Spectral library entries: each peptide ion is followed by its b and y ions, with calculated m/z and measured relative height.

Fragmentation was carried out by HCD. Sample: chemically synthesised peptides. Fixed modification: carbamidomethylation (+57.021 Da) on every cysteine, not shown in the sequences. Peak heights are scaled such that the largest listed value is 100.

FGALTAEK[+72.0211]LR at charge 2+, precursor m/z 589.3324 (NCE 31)
175.119 | 22.4 y(1)+
205.097 | 73.0 b(2)+
276.134 | 75.9 b(3)+
288.203 | 6.6 y(2)+
451.769 | 2.0 y(7)++
488.319 | 17.4 y(3)+
561.303 | 1.7 b(6)+
617.362 | 24.6 y(4)+
688.399 | 44.9 y(5)+
789.446 | 100.0 y(6)+
902.531 | 38.7 y(7)+
973.568 | 3.1 y(8)+
1030.589 | 13.2 y(9)+

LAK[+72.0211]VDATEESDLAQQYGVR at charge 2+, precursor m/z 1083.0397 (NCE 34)
175.119 | 100.0 y(1)+
185.128 | 4.6 b(2)+
331.209 | 7.6 y(3)+
385.245 | 48.6 b(3)+
494.272 | 6.3 y(4)+
622.331 | 7.6 y(5)+
750.389 | 6.3 y(6)+
821.426 | 10.5 y(7)+
934.510 | 12.6 y(8)+
1049.537 | 4.3 y(9)+
1116.542 | 6.6 b(10)+
1136.569 | 8.9 y(10)+
1265.612 | 10.7 y(11)+
1394.655 | 6.3 y(12)+
1495.702 | 8.9 y(13)+
1566.740 | 5.1 y(14)+

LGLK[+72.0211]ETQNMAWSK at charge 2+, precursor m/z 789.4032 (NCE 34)
147.113 | 28.5 y(1)+
171.113 | 27.4 b(2)+
234.145 | 63.4 y(2)+
284.197 | 9.5 b(3)+
420.224 | 55.1 y(3)+
483.229 | 5.2 y(8)++
484.313 | 10.5 b(4)+
491.261 | 36.2 y(4)+
613.356 | 5.4 b(5)+
622.302 | 21.5 y(5)+
647.808 | 9.2 y(10)++
704.350 | 4.8 y(11)++
732.861 | 12.0 y(12)++
736.345 | 24.3 y(6)+
864.403 | 19.8 y(7)+
956.505 | 6.5 b(8)+
965.451 | 68.5 y(8)+
1094.494 | 100.0 y(9)+
1294.610 | 39.5 y(10)+

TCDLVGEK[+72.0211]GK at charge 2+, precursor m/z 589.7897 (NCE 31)
147.113 | 3.8 y(1)+
204.134 | 6.7 y(2)+
295.661 | 0.2 y(5)++
401.737 | 0.2 y(7)++
404.250 | 16.0 y(3)+
533.293 | 4.3 y(4)+
590.314 | 100.0 y(5)+
689.383 | 31.5 y(6)+
802.467 | 13.6 y(7)+
917.494 | 35.4 y(8)+
1032.467 | 0.4 b(9)+

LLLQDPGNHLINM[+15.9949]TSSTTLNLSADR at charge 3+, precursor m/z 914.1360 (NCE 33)
175.119 | 31.1 y(1)+
227.175 | 100.0 b(2)+
290.146 | 3.5 y(2)+
340.259 | 15.3 b(3)+
361.183 | 12.4 y(3)+
448.215 | 28.4 y(4)+
468.318 | 5.8 b(4)+
561.299 | 16.0 y(5)+
583.345 | 9.7 b(5)+
675.342 | 39.3 y(6)+
788.426 | 29.3 y(7)+
889.474 | 30.2 y(8)+
945.473 | 3.7 y(17)++
988.521 | 12.2 b(9)+
990.521 | 29.6 y(9)+
1002.494 | 4.1 y(18)++
1031.005 | 3.7 y(19)++
1077.553 | 40.0 y(10)+
1079.531 | 49.4 y(20)++
1101.605 | 7.8 b(10)+
1137.045 | 6.4 y(21)++
1164.585 | 40.8 y(11)+
1201.074 | 4.2 y(22)++
1214.689 | 6.6 b(11)+
1226.131 | 7.7 b(23)++
1257.616 | 9.1 y(23)++
1265.633 | 32.3 y(12)+
1412.669 | 6.2 y(13)+
1526.712 | 16.6 y(14)+
1576.815 | 8.8 b(14)+
1639.796 | 8.5 y(15)+
1752.880 | 4.3 y(16)+

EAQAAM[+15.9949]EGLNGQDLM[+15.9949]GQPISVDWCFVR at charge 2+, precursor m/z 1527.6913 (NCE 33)
175.119 | 100.0 y(1)+
274.187 | 33.3 y(2)+
329.146 | 27.9 b(3)+
400.183 | 15.7 b(4)+
421.256 | 36.9 y(3)+
471.220 | 27.4 b(5)+
618.255 | 30.2 b(6)+
1463.710 | 19.2 y(12)+

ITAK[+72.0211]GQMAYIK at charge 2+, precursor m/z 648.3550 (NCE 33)
147.113 | 25.9 y(1)+
215.139 | 26.2 b(2)+
260.197 | 14.9 y(2)+
272.160 | 11.8 b(5)++
423.260 | 17.8 y(3)+
494.297 | 16.5 y(4)+
505.771 | 17.8 y(8)++
541.289 | 4.4 y(9)++
591.813 | 2.5 y(10)++
625.338 | 15.3 y(5)+
753.396 | 6.0 y(6)+
810.418 | 100.0 y(7)+
1010.534 | 38.7 y(8)+
1081.571 | 57.7 y(9)+
1182.619 | 25.4 y(10)+

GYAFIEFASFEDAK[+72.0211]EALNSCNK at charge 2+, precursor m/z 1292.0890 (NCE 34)
147.113 | 10.7 y(1)+
221.092 | 57.9 b(2)+
261.156 | 15.7 y(2)+
292.129 | 100.0 b(3)+
439.198 | 24.3 b(4)+

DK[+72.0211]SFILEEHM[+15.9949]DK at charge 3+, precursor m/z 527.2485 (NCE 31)
147.113 | 96.8 y(1)+
262.140 | 27.7 y(2)+
273.621 | 3.0 y(4)++
316.150 | 100.0 b(2)+
403.182 | 35.7 b(3)+
409.175 | 17.6 y(3)+
453.234 | 24.7 b(7)++
459.205 | 43.3 y(7)++
515.747 | 69.2 y(8)++
517.756 | 59.0 b(8)++
546.234 | 54.7 y(4)+
550.251 | 12.3 b(4)+
586.285 | 23.4 b(9)++
589.282 | 4.8 y(9)++
632.798 | 18.0 y(10)++
675.277 | 58.3 y(5)+
804.319 | 63.2 y(6)+
905.461 | 7.9 b(7)+
917.403 | 93.3 y(7)+
1030.487 | 10.1 y(8)+